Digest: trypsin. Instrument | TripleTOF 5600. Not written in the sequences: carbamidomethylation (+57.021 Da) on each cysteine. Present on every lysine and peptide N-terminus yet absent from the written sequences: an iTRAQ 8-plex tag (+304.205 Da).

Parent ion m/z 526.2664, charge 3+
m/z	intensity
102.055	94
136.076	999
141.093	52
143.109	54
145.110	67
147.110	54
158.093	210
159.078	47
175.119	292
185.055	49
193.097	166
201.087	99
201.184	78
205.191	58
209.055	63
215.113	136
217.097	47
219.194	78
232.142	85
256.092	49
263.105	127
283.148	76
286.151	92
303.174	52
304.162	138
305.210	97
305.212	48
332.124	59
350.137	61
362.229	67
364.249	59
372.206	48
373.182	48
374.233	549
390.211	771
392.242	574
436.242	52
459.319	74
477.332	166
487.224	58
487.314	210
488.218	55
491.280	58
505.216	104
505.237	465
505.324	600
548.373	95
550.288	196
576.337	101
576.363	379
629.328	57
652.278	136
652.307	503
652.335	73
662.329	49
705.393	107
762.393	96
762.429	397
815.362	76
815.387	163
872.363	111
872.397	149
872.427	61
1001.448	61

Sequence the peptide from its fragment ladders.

Given a precursor m/z of 526.2664 and a charge of 3+, the neutral mass equals 1575.777 Da.

y ions: C-terminus first, starting mass water plus a proton (19.018):
y1 175.119: +156.101 = R
y2 232.142: +57.023 = G
y3 303.174: +71.032 = A
y4 390.211: +87.037 = S
y5 505.237: +115.026 = D
y6 652.307: +147.070 = F
y7 815.362: +163.055 = Y
y8 872.397: +57.035 = G
y9 1001.448: +129.051 = E
The last y ion falls 575.34 short of MH+, which corresponds to a gap (could be D + R, after taking off the terminal +304.21, in either order)

The b-ion series, read from the N-terminus, with a start of 1.007 (one proton):
b1 392.242: +391.235 = S with the terminal +304.21
b2 505.324: +113.082 = L/I
b3 576.363: +71.039 = A
b ion 762.429: +186.066 = a gap (could be W, or A + D, or E + G, in either order)

SLAEGYFDSAGR, calculated mass 1575.784 Da, is the peptide that was matched. The steps do not tell L from I, so the letters chosen there are not shown by the ladders.

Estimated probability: 99%
Peak identities:
- immonium E, 102.055
- immonium Y, 136.076
- y1-NH3+, 158.093
- internal-SA, 159.078
- y1+, 175.119
- internal-AE, 201.087
- y2-NH3+, 215.113
- y2+, 232.142
- internal-FD, 263.105
- y3-NH3+, 286.151
- y3+, 303.174
- tag ion, 305.212
- internal-EGY-H2O, 332.124
- internal-EGY, 350.137
- a1+, 364.249
- y4-H2O+, 372.206
- y4-NH3+, 373.182
- y4+, 390.211
- b1+, 392.242
- a2+, 477.332
- y5-H2O+, 487.224
- b2-H2O+, 487.314
- y5-NH3+, 488.218
- y5+, 505.237
- b2+, 505.324
- a3+, 548.373
- b3+, 576.363
- y6+, 652.307
- b5+, 762.429
- y7+, 815.362
- y8+, 872.397
- y9+, 1001.448